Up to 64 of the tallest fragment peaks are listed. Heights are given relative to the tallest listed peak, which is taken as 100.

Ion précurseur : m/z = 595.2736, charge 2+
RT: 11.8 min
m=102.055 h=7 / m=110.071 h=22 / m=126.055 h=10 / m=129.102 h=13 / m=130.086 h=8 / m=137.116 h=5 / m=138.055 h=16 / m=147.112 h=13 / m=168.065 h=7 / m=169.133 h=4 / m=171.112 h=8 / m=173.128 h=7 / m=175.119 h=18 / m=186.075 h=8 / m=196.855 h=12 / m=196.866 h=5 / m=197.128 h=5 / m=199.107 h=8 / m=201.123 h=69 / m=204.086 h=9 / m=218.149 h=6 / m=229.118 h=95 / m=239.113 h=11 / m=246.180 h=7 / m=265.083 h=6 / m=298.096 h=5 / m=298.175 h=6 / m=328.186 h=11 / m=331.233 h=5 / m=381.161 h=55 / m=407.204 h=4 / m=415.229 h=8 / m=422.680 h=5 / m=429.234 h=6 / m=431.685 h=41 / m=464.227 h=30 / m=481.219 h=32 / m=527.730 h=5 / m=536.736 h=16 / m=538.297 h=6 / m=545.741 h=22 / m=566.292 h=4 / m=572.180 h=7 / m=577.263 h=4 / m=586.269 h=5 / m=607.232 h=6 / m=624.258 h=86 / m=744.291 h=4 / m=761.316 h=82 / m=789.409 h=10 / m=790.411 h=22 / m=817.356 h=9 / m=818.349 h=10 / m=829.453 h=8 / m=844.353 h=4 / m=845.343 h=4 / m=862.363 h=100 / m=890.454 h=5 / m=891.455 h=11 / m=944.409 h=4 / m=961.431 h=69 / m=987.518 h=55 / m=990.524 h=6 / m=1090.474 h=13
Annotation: y(7) at 862.363, b(2) at 229.118, y(5) at 624.258, y(6) at 761.316, y(8) at 961.431, a(2) at 201.123, y(6)^2 at 381.161, y(7)^2 at 431.685, y(8)^2 at 481.219, y(4) at 464.227, y(9)^2 at 545.741, H immonium at 110.071, y(1) at 175.119, y(9)-H2O^2 at 536.736, y(9) at 1090.474, int(TH) at 239.113, b(3) at 328.186, E immonium at 102.055, a(5) at 538.297, y(5)-NH3 at 607.232, b(4) at 429.234, y(7)-H2O^2 at 422.680, precursor-H2O^2 at 586.269, int(HC[+57.0215]) at 298.096, y(8)-NH3 at 944.409, b(5) at 566.292, y(7)-NH3 at 845.343, y(6)-NH3 at 744.291, y(3) at 407.204, y(7)-H2O at 844.353
Peptide candidates: {"VEVTHC[+57.0215]GTMR": "99%"}
Chemical formula: C47H80N16O16S2
Monoisotopic mass: 1188.5380 Da
Share of listed intensity explained: 72%
Bond coverage: 8 of 9
From protein: Protein argonaute-3 (AGO3, Q9H9G7)
Taxon: Homo sapiens
Neutral mass: 1188.533 Da
Residues the ladder does not order: T8-M9

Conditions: Sample from Homo sapiens. Sample details: strain: HEK293; material: cells; extract: total proteome; method: SILAC labelling; fraction: 03. The protease used was trypsin. The method of fragmentation was HCD.